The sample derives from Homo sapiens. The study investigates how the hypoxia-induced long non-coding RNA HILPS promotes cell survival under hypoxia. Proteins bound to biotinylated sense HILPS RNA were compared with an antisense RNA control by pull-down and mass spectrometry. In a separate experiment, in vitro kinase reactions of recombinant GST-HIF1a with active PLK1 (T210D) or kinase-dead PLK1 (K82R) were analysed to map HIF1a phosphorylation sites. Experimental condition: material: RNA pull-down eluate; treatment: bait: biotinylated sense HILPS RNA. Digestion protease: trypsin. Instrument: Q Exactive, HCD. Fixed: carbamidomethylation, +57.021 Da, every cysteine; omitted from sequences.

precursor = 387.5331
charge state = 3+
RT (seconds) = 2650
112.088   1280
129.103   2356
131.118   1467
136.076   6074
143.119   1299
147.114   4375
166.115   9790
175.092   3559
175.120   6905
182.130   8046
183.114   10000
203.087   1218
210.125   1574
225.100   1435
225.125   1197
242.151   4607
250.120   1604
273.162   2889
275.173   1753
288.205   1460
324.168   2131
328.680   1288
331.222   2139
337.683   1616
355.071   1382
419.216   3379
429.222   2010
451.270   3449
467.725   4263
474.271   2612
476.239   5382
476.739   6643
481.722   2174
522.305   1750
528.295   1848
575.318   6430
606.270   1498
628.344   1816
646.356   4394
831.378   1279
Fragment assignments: none
Peptide matches: unidentified